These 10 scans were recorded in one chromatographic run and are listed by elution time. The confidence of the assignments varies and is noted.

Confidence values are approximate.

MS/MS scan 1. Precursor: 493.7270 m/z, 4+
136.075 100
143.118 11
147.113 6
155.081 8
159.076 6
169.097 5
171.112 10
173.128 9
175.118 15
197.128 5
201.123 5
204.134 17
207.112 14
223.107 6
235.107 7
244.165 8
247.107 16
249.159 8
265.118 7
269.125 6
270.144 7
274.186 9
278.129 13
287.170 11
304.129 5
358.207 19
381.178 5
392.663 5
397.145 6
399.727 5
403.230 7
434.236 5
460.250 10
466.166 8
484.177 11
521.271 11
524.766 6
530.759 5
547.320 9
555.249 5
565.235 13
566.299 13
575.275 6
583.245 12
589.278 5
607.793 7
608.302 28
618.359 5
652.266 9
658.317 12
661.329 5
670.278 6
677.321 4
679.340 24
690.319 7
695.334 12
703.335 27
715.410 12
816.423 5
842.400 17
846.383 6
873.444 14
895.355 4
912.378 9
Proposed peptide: SDHGSVSNQLYASYAM(cam)GK (35%); else anything else (65%)
Marked peaks: immonium Y (136.075) | y1 (147.113) | y2 (204.134) | b8++ (392.663) | b4 (397.145) | b5-H2O (466.166) | b5 (484.177) | y9++ (530.759) | a6 (555.249) | b6-H2O (565.235) | b6 (583.245) | b7-H2O (652.266) | b7 (670.278) | b9-NH3 (895.355) | b9 (912.378)

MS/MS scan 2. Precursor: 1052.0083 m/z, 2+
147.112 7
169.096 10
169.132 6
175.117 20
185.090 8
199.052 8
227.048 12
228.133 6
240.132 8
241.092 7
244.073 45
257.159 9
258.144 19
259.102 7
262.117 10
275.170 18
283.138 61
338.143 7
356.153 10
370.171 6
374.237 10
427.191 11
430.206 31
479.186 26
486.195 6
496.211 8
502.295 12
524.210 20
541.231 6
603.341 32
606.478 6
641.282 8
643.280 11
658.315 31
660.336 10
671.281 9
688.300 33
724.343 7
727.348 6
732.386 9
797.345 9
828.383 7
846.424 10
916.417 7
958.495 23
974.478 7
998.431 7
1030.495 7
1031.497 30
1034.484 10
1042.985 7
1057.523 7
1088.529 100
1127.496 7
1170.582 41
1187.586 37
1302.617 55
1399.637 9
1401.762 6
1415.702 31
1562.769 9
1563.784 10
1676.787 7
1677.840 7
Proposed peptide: (cam)-GGSPANFLDVGGGANETQVQK (50%); else anything else (50%)
Marked peaks: y1 (147.112) | internal PA (169.096) | internal SP (185.090) | internal QV (228.133) | b3-H2O (241.092) | y2-H2O (257.159) | y2-NH3 (258.144) | b3 (259.102) | internal NF (262.117) | y2 (275.170) | internal PAN (283.138) | b4-H2O (338.143) | b4 (356.153) | internal SPAN (370.171) | y3 (374.237) | b5 (427.191) | internal PANF (430.206) | y4 (502.295) | b6-NH3 (524.210) | b6 (541.231) | y5 (603.341) | internal PANFLD (658.315) | b7 (688.300) | y6 (732.386) | y7 (846.424) | b9 (916.417) | y9 (974.478) | y10 (1031.497) | parent-H2O++ (1042.985) | y11 (1088.529) | y12 (1187.586) | y13 (1302.617) | y14 (1415.702) | y15 (1562.769) | y15 isotope (1563.784)

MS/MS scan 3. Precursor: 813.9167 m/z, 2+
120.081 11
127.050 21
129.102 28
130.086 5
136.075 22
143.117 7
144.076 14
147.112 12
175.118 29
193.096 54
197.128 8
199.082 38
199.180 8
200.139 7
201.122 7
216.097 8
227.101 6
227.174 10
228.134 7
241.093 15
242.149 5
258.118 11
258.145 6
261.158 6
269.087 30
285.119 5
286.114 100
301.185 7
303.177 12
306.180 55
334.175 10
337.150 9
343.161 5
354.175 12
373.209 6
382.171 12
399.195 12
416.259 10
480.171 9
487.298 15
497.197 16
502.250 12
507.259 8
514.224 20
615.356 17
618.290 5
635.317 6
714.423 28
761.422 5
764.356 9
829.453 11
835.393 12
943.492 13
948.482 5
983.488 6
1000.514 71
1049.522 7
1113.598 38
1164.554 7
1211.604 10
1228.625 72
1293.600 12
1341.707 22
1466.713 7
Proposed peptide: (cam)-NNIDLGNDVQALQR (50%); else anything else (50%)
Marked peaks: a1 (144.076) | y1 (175.118) | internal NI-CO (200.139) | internal NI (228.134) | internal LQ (242.149) | a2 (258.118) | b2-NH3 (269.087) | b2 (286.114) | y2 (303.177) | internal NID (343.161) | b3-NH3 (382.171) | b3 (399.195) | y3 (416.259) | y4 (487.298) | b4-NH3 (497.197) | b4 (514.224) | y5 (615.356) | y6 (714.423) | y7 (829.453) | y8 (943.492) | y9-NH3 (983.488) | y9 (1000.514) | y10 (1113.598) | y11-NH3 (1211.604) | y11 (1228.625) | y12 (1341.707)

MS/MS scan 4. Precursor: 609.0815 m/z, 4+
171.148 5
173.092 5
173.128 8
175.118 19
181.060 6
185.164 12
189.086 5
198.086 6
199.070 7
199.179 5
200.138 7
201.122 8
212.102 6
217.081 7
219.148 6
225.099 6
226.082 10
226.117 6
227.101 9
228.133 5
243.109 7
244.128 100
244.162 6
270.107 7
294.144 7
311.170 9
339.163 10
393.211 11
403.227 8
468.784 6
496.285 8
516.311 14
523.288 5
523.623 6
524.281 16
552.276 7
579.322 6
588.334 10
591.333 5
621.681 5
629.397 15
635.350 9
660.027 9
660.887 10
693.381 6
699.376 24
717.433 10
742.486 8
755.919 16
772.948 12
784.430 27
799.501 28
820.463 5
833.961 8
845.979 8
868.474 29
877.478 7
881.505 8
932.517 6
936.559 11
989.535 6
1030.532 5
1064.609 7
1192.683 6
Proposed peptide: QNLVDTAEQLKQQHGLLLVER with an M+1 precursor (65%); else QNLVDTAEQ(deam)LKQQHGLLLVER (10%); else Q(deam)NLVDTAEQLKQQHGLLLVER (10%); else anything else (15%)
The 1 Da shift has two readings: isotope or deamidation.
Marked peaks under the best match: y1 (175.118) | b2-H2O (225.099) | b2-NH3 (226.082) | b2 (243.109) | b3-NH3 (339.163) | y3 (403.227) | y8++ (468.784) | y4 (516.311) | b5-H2O (552.276) | y10-NH3++ (588.334) | y16+++ (621.681) | y5 (629.397) | y17+++ (660.027) | y11++ (660.887) | y12++ (717.433) | y6 (742.486) | y13-NH3++ (772.948) | y7 (799.501) | y14++ (845.979) | y15++ (881.505) | y8 (936.559) | y17++ (989.535) | y9 (1064.609) | y10 (1192.683)

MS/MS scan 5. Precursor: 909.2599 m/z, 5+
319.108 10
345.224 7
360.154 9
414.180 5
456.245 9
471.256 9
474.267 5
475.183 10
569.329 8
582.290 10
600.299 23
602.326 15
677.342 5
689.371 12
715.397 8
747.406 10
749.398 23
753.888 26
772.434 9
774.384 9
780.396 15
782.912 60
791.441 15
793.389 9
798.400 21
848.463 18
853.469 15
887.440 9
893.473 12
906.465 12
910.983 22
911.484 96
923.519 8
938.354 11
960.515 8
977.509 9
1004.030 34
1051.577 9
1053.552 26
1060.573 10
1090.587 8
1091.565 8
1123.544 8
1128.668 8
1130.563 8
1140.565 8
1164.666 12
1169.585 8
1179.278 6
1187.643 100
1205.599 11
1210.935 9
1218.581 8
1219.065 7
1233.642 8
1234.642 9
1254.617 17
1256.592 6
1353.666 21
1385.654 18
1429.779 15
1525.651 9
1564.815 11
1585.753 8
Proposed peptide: DLNKEPTIPFDDNSFDKVTC(cam)VVSVDYLNKPLEVFQEIGR with an M+1 precursor (95%)
PTMs: carbamidomethylation on C20
Marked peaks: y3 (345.224) | internal PFD (360.154) | b8++ (456.245) | b4 (471.256) | y4 (474.267) | internal PFDD (475.183) | b5-H2O (582.290) | b5 (600.299) | y5 (602.326) | y12++ (715.397) | y6 (749.398) | b7-H2O (780.396) | b7 (798.400) | y7 (848.463) | y14++ (853.469) | b8-H2O (893.473) | y15++ (910.983) | b8 (911.484) | y16++ (960.515) | y8 (977.509) | y17++ (1004.030) | y9 (1090.587) | y10 (1187.643) | y31+++ (1210.935) | b21++ (1218.581) | y21++ (1233.642) | b12 (1385.654) | y12 (1429.779)

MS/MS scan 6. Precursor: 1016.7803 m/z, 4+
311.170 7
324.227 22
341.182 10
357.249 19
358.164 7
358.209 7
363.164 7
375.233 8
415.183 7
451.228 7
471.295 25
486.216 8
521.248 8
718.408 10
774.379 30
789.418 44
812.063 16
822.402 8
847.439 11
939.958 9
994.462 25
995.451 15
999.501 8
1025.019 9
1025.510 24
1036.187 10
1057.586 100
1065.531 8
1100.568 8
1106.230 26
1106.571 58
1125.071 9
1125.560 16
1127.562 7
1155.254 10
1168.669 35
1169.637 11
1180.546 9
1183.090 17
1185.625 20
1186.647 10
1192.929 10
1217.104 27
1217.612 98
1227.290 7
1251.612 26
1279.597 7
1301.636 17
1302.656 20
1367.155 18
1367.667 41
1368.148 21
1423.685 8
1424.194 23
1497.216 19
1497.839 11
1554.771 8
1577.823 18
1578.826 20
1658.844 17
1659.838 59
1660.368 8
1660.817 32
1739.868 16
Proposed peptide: LSALSQFPILFIMTHDSIGLGEDGPTHQPIETLESLR with an M+1 precursor (90%)
PTMs: none
Marked peaks: internal PIL (324.227) | y3-NH3 (358.209) | internal SQF (363.164) | y3 (375.233) | internal LGED (415.183) | internal FPIL (471.295) | y6 (718.408) | y14++ (789.418) | y17++ (939.958) | y19++ (1025.019) | y28+++ (1036.187) | y9 (1057.586) | y30+++ (1106.230) | y30+++ isotope (1106.571) | y21++ (1125.071) | y31+++ (1155.254) | y24++ (1301.636) | y25++ (1367.155) | y25++ isotope (1367.667) | y14 (1577.823) | y14 isotope (1578.826) | y30++ (1658.844)

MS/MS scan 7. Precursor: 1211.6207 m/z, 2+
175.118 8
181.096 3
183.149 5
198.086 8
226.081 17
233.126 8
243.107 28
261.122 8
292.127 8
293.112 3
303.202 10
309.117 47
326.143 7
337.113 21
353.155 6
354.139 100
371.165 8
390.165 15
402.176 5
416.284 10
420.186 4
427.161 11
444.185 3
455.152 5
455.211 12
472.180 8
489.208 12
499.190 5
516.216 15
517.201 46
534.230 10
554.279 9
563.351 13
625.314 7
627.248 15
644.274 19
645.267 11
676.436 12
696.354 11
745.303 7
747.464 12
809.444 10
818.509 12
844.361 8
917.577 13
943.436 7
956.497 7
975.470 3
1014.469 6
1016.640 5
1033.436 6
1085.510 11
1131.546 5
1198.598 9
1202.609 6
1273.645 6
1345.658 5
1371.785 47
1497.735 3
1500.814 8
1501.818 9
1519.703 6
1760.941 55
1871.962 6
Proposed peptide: (cam)-QGQYQPYEPEEVVAALFIGVK (35%); else anything else (65%)
Marked peaks: b2-NH3 (226.081) | internal PY-CO (233.126) | b2 (243.107) | internal PY (261.122) | internal QY (292.127) | internal YE (293.112) | y3 (303.202) | b3-H2O (353.155) | b3-NH3 (354.139) | b3 (371.165) | internal PYE (390.165) | y4 (416.284) | internal QYQ (420.186) | internal PEEV (455.211) | b4-H2O (516.216) | b4-NH3 (517.201) | b4 (534.230) | internal PEEVV (554.279) | y5 (563.351) | internal PEEVVA (625.314) | b5-H2O (644.274) | b5-NH3 (645.267) | y6 (676.436) | internal PYEPEE (745.303) | y7 (747.464) | y8 (818.509) | y9 (917.577) | y10 (1016.640) | b8-H2O (1033.436) | parent-H2O++ (1202.609) | y13 (1371.785) | y14 (1500.814) | y14 isotope (1501.818) | y16 (1760.941) | y17-NH3 (1871.962)

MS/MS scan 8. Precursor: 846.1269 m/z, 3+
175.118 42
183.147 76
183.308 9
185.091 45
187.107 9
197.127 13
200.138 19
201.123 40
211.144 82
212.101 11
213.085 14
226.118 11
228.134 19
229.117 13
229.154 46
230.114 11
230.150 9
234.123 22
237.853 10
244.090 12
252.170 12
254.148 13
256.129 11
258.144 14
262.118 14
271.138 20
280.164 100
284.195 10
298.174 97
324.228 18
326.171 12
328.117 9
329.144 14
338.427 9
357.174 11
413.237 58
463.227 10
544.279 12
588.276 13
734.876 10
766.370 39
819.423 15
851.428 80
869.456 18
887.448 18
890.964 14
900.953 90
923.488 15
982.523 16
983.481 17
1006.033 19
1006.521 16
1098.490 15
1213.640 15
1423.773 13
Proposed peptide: AAQM(ox)GILALMVHEQLGVPIIPSLP with a sodium ion in place of a proton (+21.982 Da); the site is not settled (35%); else anything else (65%)
Marked peaks: y2-H2O (211.144) | y2 (229.154) | internal GVP (254.148) | b3 (271.138) | internal GIL (284.195) | y3-H2O (298.174) | internal PII (324.228) | y4 (413.237) | b6 (588.276) | b14++ (766.370) | b16++ (851.428) | b17++ (900.953) | b19++ (1006.033)

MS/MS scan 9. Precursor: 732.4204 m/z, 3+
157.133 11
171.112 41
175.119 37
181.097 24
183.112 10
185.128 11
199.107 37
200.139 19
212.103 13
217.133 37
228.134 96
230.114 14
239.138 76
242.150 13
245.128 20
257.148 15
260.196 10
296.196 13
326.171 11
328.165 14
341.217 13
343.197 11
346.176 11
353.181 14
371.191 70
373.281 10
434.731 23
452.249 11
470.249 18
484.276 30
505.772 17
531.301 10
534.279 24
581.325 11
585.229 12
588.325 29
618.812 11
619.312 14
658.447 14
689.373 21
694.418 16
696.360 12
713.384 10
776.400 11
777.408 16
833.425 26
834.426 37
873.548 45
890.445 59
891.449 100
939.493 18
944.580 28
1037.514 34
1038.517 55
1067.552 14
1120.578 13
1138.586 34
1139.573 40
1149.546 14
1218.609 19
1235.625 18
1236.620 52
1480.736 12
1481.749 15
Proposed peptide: no peptide assigned

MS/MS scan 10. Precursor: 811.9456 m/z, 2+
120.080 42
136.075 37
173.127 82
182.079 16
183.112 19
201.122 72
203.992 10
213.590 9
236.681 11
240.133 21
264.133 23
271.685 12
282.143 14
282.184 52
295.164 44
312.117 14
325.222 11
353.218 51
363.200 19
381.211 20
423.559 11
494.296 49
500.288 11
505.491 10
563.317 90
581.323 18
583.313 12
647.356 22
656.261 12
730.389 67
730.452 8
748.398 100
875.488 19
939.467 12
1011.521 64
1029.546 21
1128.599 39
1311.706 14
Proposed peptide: APALFFTPPSVLSLY (99%)
PTMs: none
Cleavage: one end was not made by the enzyme
Marked peaks: immonium F (120.080) | immonium Y (136.075) | internal LS-CO (173.127) | y1 (182.079) | internal LS-H2O (183.112) | internal LS (201.122) | b3 (240.133) | internal PPS-H2O (264.133) | internal PPS (282.143) | y2 (295.164) | a4 (325.222) | b4 (353.218) | internal PPSV (381.211) | internal PPSVL (494.296) | b5 (500.288) | b6 (647.356) | b7-H2O (730.389) | b7 (748.398) | y8 (875.488) | b10-H2O (1011.521) | b10 (1029.546) | b11 (1128.599)

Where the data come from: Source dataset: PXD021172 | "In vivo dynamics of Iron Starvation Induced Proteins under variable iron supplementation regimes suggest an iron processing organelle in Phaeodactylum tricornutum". The origin of the sample is Phaeodactylum tricornutum. Sample conditions: material: cells. Digestion of the proteins employed trypsin. Spectra were acquired on Q Exactive Plus.